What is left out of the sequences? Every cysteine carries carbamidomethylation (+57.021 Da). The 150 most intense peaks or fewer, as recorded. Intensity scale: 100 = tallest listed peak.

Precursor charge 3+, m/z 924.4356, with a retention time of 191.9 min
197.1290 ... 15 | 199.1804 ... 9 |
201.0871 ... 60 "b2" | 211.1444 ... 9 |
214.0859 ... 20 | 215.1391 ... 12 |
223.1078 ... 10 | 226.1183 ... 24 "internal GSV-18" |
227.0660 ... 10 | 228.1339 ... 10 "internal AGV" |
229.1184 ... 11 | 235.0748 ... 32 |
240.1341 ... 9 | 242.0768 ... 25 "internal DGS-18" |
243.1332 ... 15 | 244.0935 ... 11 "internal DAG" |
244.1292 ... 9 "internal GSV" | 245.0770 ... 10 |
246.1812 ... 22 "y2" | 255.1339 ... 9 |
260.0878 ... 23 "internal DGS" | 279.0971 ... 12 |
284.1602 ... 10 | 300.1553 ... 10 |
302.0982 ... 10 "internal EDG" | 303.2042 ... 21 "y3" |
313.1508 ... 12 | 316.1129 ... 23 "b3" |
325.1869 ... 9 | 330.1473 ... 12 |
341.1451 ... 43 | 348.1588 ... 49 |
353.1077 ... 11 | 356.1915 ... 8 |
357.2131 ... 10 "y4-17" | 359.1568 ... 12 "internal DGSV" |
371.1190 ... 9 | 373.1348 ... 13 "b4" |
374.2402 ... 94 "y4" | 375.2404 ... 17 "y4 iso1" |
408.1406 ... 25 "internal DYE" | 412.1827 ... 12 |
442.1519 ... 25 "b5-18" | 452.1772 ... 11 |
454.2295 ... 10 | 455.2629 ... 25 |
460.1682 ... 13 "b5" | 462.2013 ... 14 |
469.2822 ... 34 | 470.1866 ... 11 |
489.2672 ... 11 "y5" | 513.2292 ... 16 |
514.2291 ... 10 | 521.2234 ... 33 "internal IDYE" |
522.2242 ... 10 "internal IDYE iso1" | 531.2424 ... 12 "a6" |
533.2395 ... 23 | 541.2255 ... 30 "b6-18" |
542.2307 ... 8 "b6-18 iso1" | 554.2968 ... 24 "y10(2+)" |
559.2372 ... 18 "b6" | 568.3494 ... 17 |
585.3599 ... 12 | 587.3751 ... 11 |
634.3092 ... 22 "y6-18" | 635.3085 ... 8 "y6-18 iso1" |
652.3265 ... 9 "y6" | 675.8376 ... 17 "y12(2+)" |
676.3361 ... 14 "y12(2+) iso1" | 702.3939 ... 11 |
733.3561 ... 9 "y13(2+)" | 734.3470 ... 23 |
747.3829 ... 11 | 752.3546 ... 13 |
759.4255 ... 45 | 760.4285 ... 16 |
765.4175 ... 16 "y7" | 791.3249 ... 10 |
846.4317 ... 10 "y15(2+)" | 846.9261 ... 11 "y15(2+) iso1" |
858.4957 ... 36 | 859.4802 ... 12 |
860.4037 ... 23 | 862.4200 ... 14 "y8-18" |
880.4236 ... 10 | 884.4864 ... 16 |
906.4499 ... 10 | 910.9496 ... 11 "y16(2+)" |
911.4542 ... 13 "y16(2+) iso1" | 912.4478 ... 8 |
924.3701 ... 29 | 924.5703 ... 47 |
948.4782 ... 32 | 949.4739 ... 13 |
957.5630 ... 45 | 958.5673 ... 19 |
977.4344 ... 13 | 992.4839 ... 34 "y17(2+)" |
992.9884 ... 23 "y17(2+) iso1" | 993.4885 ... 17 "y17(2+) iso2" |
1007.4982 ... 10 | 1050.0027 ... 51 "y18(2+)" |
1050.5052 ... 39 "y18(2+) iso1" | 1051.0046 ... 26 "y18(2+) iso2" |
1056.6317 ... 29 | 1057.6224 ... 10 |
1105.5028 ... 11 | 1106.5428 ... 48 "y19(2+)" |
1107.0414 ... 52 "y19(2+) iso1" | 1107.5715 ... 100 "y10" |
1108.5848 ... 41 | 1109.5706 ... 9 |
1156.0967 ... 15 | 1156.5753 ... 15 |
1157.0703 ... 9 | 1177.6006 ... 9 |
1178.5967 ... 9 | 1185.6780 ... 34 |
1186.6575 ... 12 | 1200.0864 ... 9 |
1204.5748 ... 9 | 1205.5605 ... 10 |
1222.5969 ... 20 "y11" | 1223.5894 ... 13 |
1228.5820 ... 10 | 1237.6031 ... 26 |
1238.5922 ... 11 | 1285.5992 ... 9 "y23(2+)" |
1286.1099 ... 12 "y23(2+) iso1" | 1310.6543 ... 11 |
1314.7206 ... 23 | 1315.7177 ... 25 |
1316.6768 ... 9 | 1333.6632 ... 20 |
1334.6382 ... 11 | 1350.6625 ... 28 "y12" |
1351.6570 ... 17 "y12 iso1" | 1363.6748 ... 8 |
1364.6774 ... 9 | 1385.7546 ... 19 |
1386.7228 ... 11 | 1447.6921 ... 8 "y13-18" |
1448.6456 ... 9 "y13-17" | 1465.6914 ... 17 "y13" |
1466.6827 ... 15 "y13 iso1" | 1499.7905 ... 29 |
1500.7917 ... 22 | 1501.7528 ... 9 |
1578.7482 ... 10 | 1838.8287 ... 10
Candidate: AEDGSVIDYELIDQDARDLYDAGVK with an M+1 precursor (highly likely, 90%)
Modifications: none; Formula: C119H184N30O46; Monoisotopic mass: 2769.2981 Da; Explained intensity: 45%; Bonds covered: 19 of 24; Protein's organism: Homo sapiens

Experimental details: Sample source (organism): Homo sapiens. Conditions of this sample: material: cell line; strain: JHOS2. Proteolysis: trypsin. Precursors were fragmented using HCD.